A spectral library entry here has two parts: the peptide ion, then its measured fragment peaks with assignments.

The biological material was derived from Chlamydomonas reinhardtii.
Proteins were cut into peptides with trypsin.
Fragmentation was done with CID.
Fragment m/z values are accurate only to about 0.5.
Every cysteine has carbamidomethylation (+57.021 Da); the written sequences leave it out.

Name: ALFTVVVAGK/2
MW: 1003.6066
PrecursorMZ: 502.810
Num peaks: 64
157.25 8 a_2
175.27 7
178.15 7
185.29 13 b_2
201.33 7
229.28 9
274.33 8
275.31 12 y_3
281.22 49
303.35 19
328.31 13
332.33 12 b_3
341.14 10
374.34 17 y_4
379.31 9
388.35 8
389.32 16
402.07 10
403.32 7
411.05 38 y_8^2+
415.18 28 b_4-18
431.19 8
432.27 7
433.34 11 b_4
458.31 14
459.25 8
466.34 9
467.37 21 y_9^2+
468.24 16
470.50 8
471.35 16
472.20 7
473.42 36 y_5
474.35 21
475.31 12
479.81 10
480.67 7
484.33 45
485.22 100
486.18 39
488.48 7
490.36 9
492.24 12
493.20 8
493.85 76 precursor-18^2+
494.50 39
514.30 16 b_5-18
532.36 13 b_5
545.32 9
546.29 8
547.36 9
563.34 7
572.40 18 y_6
599.34 15
622.95 14
631.38 9 b_6
673.42 34 y_7
674.58 16 y_7 isotope
678.33 31
730.38 7 b_7
777.37 16
802.45 8 y_8-18
820.46 87 y_8
821.46 42 y_8 isotope
Estimated probability: 99%

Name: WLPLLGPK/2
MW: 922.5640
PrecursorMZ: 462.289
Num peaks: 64
175.13 2
244.22 2 y_2
255.24 8
256.28 2
272.28 31 a_2
273.25 6
276.27 2
283.20 3
299.49 2
300.26 34 b_2
301.27 6
312.94 4
315.26 2
316.24 2
334.17 2
347.24 2
348.18 2
349.21 3
350.26 11
364.33 4
377.27 4
378.27 3
391.22 3
392.20 6
405.98 4
412.79 5
414.30 10 y_4
415.27 3 y_4 isotope
416.34 2
417.23 4
418.27 6
419.28 4
420.19 2
426.08 2
427.15 4
428.12 3
432.65 3
434.25 10
435.28 14
439.96 2
440.90 2
441.63 3
444.21 24
445.19 41
446.17 16
447.41 3
448.47 6
450.34 2
451.22 2
453.68 40 precursor-18^2+
454.31 23
455.21 3
456.12 2
486.25 6
578.35 4
580.23 2
586.77 2
589.51 2
598.52 2
624.39 100 y_6
625.36 34 y_6 isotope
626.38 6
727.38 2
785.22 2
Estimated probability: 85%